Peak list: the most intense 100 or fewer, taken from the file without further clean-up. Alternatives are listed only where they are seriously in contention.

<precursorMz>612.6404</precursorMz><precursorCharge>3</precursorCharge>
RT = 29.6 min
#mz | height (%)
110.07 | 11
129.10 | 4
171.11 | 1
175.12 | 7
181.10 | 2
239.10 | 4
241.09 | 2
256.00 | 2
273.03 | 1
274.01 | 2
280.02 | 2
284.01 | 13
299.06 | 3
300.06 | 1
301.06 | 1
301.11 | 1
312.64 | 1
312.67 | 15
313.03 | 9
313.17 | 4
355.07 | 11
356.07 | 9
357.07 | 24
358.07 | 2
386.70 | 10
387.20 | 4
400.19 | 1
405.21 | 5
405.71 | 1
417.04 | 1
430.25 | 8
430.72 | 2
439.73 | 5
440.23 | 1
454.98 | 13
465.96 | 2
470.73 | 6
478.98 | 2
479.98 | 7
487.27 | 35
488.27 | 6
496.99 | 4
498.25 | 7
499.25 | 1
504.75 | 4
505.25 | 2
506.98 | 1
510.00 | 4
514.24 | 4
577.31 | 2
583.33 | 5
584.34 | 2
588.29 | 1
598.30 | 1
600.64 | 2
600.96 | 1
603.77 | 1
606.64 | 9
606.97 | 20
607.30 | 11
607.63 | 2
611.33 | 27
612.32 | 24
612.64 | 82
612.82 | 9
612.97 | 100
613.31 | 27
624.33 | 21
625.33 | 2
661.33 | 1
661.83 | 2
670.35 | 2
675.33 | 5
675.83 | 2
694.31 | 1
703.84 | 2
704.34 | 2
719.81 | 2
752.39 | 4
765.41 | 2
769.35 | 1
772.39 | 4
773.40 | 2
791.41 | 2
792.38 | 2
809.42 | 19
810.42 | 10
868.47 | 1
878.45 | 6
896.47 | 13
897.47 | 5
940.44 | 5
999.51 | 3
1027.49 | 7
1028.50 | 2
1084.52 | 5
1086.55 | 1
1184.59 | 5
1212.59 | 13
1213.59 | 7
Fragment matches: {"175.12": "y1", "430.25": "y4", "487.27": "y5", "624.33": "y6", "312.67": "y6++", "752.39": "y7", "405.21": "y8++", "940.44": "y9", "470.73": "y9++", "514.24": "y10++", "498.25": "b6", "896.47": "b10", "1084.52": "b12", "1212.59": "b13", "675.33": "b14++", "703.84": "b15++", "792.38": "y8-NH3", "661.33": "y13-NH3++", "791.41": "b9-H2O", "878.45": "b10-H2O", "439.73": "b10-H2O++", "868.47": "a10", "1184.59": "a13", "606.64": "p-H2O+++", "606.97": "p-NH3+++", "612.64": "p+++", "110.07": "H immonium", "313.17": "y6++ M+1", "405.71": "y8++ M+1", "440.23": "b10-H2O++ M+1", "488.27": "y5 M+1", "499.25": "b6 M+1", "612.97": "p+++ M+1", "613.31": "p+++ M+2", "625.33": "y6 M+1", "675.83": "b14++ M+1", "897.47": "b10 M+1", "1213.59": "b13 M+1"}
Peptide: (ac)-GGGRGALPTSMGQHGPSAR
Match confidence: almost certain
Calculated monoisotopic mass: 1834.8857 Da
Error: +7.5 ppm
Matched intensity: 60%
Cleavages seen: 9 of 18
Taxon: Homo sapiens
Order not shown by the fragments: G1-A6, L7-T9, P16-A18

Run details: Sample from Homo sapiens. The proteins underwent trypsin digestion. Fragmentation by HCD.